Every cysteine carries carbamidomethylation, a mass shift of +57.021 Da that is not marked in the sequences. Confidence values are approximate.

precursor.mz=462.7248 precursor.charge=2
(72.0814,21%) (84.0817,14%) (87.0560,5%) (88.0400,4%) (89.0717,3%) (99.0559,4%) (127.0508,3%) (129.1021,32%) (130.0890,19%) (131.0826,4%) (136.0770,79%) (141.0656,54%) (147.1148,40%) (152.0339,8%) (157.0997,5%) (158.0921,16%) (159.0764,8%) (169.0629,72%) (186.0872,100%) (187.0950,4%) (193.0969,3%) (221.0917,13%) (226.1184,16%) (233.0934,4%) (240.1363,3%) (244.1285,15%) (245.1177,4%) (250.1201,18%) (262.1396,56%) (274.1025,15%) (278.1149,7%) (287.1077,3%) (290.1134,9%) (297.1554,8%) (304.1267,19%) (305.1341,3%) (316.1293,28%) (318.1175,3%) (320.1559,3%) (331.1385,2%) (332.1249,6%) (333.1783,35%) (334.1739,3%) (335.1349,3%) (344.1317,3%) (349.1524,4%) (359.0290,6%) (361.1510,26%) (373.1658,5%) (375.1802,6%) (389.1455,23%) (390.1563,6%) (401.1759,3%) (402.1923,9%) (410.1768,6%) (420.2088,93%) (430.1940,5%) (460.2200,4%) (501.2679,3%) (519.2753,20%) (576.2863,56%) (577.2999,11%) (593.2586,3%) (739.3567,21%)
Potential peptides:
1) ANYGVSADK (almost certain, 99%)
PTMs: none; Theoretical neutral mass: 923.4349 Da; Precursor error: +0.2 ppm; Bond coverage: 7 of 8; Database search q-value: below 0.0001; Protein match: Iron-compound ABC transporter, iron compound-binding protein (SPD_0915, A0A0H2ZRN8); Location: 82-90; Organism: Streptococcus pneumoniae; Observed mass: 923.435 Da; Order taken from the database: A1-N2
Peak assignments: 72.08 -> imm. V, 84.08 -> imm. K-NH3, 87.06 -> imm. N, 88.04 -> imm. D, 129.10 -> y(1)-H2O, 131.08 -> internal SA-CO, 136.08 -> imm. Y, 141.07 -> internal SA-H2O, 147.11 -> y(1), 158.09 -> a(2), 159.08 -> internal SA, 169.06 -> b(2)-NH3, 186.09 -> b(2), 193.10 -> internal YG-CO, 221.09 -> internal YG, 244.13 -> y(2)-H2O, 245.12 -> y(2)-NH3, 250.12 -> internal NY-CO, 262.14 -> y(2), 274.10 -> internal SAD, 278.11 -> internal NY, 331.14 -> b(3)-H2O, 332.12 -> b(3)-NH3, 333.18 -> y(3), 335.13 -> internal NYG, 349.15 -> b(3), 389.15 -> b(4)-NH3, 402.19 -> y(4)-H2O, 420.21 -> y(4), 501.27 -> y(5)-H2O, 519.28 -> y(5), 739.36 -> y(7)

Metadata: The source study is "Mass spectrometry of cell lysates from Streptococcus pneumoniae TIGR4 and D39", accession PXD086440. Organisms in this study: Streptococcus pneumoniae TIGR4 and Streptococcus pneumoniae D39. Proteolytic enzyme: trypsin. Spectra were acquired on Q Exactive HF.